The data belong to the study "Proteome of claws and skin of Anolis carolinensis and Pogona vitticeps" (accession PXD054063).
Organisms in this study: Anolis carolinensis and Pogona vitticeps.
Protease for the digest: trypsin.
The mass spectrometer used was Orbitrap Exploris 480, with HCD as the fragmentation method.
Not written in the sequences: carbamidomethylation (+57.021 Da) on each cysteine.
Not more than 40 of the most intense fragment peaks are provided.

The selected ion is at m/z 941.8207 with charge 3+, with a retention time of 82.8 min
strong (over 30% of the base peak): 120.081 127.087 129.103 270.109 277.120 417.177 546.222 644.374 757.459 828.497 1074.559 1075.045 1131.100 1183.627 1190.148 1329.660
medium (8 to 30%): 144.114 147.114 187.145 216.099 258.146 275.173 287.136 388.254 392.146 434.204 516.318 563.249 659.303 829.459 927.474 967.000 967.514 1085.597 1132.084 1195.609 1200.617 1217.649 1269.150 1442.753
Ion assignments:
* 147.114 = y1
* 275.173 = y2
* 388.254 = y3
* 516.318 = y4
* 644.374 = y6
* 757.459 = y7
* 828.497 = y8
* 1085.597 = y10
* 1200.617 = y11
* 1329.660 = y12
* 1442.753 = y13
* 967.000 = y17(2+)
* 1074.559 = y19(2+)
* 1131.100 = y20(2+)
* 1195.609 = y21(2+)
* 1269.150 = y22(2+)
* 287.136 = b2
* 434.204 = b3
* 563.249 = b4
* 129.103 = y1-H2O
* 258.146 = y2-NH3
* 270.109 = b2-NH3
* 417.177 = b3-NH3
* 546.222 = b4-NH3
* 659.303 = b5-NH3
* 144.114 = a1
* 216.099 = internal SQ
* 277.120 = internal FE
* 392.146 = internal DFE
* 120.081 = Imm-F
Suggested sequence: K(+43.01)DFEISQFQSKIEDEQALGAQLQK (good)
Share of listed intensity explained: 76%
Source protein: Myosin-4-like (LOC110075059, A0ABM5FM93)
Position in protein: 1086-1109
Species: Pogona vitticeps
Precursor neutral mass: 2822.440 Da
Order not fixed by the main ion series: K1-D2, S6-Q7, F8-K11, E15-Q16, G19-A20